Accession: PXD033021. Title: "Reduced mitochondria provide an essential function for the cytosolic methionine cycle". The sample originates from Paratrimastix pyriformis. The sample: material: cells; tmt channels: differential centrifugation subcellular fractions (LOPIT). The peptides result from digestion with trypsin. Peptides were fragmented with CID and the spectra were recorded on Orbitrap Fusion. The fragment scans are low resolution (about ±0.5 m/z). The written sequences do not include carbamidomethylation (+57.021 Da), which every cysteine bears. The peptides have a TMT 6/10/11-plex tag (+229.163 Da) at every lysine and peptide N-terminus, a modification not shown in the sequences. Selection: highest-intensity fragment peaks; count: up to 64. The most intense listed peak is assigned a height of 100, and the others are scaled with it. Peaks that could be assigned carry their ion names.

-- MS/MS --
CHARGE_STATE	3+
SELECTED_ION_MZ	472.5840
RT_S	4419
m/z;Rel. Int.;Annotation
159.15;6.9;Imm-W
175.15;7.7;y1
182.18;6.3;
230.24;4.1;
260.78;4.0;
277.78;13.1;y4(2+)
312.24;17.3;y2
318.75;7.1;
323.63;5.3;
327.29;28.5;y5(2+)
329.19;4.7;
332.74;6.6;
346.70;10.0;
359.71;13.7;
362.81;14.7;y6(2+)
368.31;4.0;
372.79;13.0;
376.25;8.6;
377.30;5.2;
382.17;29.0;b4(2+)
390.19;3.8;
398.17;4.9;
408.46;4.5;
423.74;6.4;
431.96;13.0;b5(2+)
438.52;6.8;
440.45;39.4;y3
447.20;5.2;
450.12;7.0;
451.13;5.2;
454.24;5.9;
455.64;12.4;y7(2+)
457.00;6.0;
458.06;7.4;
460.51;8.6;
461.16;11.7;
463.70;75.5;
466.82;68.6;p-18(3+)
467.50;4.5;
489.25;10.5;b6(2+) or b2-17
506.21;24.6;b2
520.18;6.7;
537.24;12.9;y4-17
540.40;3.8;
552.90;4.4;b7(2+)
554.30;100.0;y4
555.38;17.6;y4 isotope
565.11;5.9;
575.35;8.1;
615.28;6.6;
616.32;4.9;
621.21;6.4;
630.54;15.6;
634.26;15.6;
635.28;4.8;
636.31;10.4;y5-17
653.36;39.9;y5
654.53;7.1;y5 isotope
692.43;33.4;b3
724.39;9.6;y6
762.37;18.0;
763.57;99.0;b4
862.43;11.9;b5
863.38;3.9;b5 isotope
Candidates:
* FEWAVNQHR (confidence 99%)
Modified residues: only the fixed ones
Formula: C62[13C]4H95N18[15N]O16
Precursor error: -0.5 ppm
Matched intensity: 64%
Taxon: Paratrimastix pyriformis
Order not shown by the fragments: F1-E2